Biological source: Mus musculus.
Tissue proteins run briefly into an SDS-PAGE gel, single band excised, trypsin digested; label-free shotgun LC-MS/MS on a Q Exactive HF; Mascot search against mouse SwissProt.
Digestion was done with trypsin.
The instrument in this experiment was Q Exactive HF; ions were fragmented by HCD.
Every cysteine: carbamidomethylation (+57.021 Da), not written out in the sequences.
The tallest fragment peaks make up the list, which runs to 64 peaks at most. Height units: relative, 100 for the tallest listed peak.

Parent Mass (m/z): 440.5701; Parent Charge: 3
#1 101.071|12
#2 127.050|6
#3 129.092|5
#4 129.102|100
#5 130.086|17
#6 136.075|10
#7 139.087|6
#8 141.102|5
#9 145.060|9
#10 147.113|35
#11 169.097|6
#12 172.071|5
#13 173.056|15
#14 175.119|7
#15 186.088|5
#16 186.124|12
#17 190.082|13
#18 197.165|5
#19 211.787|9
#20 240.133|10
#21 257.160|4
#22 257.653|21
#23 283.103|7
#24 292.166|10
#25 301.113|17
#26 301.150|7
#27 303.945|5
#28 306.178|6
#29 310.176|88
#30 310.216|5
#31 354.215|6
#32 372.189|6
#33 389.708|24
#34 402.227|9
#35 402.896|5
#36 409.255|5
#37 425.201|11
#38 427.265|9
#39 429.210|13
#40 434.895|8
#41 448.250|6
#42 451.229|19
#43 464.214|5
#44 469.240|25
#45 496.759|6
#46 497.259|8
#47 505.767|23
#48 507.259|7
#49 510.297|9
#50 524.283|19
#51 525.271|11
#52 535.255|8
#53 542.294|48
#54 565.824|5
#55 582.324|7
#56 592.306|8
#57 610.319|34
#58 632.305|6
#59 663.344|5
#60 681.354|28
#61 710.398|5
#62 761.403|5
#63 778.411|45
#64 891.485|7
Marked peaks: 147.11 = y1 +K, 310.18 = y2 +Y, 425.20 = y3 +D, 610.32 = y5 +GK, 681.35 = y6 +A, 778.41 = y7 +P, 389.71 = y7++, 891.49 = y8 +L, 510.30 = y9++ +K, 402.23 = y11+++ +GQ, 173.06 = b2 +DG, 301.11 = b3 +Q, 429.21 = b4 +K, 542.29 = b5 +L, 448.25 = b9++, 505.77 = b10++ +D, 129.10 = y1-H2O, 130.09 = y1-NH3, 292.17 = y2-H2O, 592.31 = y5-H2O, 663.34 = y6-H2O, 565.82 = y10-NH3++, 283.10 = b3-H2O, 524.28 = b5-H2O, 525.27 = b5-NH3, 496.76 = b10-H2O++, 497.26 = b10-NH3++, 145.06 = a2, 434.90 = p-NH3+++, 141.10 = int(PA-CO), 169.10 = int(PA), 186.09 = int(GQ), 186.12 = int(GK), 257.16 = int(QK), 301.15 = int(GKD), 354.22 = int(PAGK), 372.19 = int(AGKD), 427.27 = int(GQKL), 464.21 = int(GKDY), 469.24 = int(PAGKD), 632.31 = int(PAGKDY), 101.07 = imm Q, 136.08 = imm Y
Proposed peptide: DGQKLPAGKDYK
Posterior probability: 99%
Mods: none
Explained intensity: 82%
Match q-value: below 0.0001
Precursor neutral mass: 1318.688 Da